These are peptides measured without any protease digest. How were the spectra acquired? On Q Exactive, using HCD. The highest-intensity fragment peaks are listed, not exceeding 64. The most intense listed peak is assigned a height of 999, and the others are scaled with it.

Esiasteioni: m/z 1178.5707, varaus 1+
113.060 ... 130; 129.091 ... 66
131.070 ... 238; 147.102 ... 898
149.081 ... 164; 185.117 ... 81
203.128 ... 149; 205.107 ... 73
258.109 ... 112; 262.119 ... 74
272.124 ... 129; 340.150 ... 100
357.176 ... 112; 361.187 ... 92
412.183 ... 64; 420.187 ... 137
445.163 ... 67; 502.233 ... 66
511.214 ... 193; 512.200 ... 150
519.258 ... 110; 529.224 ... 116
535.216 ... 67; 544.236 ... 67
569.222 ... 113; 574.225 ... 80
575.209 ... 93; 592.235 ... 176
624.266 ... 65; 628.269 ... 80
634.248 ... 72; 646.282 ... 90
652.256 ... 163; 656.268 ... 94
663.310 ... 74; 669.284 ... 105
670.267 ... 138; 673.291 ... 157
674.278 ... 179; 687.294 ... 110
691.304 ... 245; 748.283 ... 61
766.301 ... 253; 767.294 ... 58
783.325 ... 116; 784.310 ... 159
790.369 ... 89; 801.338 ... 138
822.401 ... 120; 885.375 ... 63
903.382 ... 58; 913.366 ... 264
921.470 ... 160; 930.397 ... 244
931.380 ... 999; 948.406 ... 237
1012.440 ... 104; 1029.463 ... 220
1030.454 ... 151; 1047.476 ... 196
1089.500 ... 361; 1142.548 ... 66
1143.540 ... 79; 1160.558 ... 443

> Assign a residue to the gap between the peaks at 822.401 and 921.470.
Here the gap is 99.069, a match for valine (V) with its residue mass of 99.068.

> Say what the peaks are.
b2 at 258.109, int(NF) at 262.119, int(VGD) at 272.124, b3 at 357.176, int(NFV) at 361.187, int(GTNF) at 420.187, b5-18 at 511.214, b5-17 at 512.200, b5 at 529.224, b6-17 at 569.222, b7-18 at 669.284, b7-17 at 670.267, b7 at 687.294, b8-18 at 783.325, b8-17 at 784.310, b8 at 801.338, y8 at 822.401, y9 at 921.470, b9-18 at 930.397, b9-17 at 931.380, b9 at 948.406, b10-18 at 1029.463, b10-17 at 1030.454, b10 at 1047.476, precursor-18 at 1160.558

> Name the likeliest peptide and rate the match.
QEVGDGTNFVL - firm

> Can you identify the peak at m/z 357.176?
The ion at m/z 357.176 is b3, corresponding to the first 3 residues (QEV), charge 1+.

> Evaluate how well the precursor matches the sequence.
m/z (calc) = 1178.5688; error = +1.6 ppm.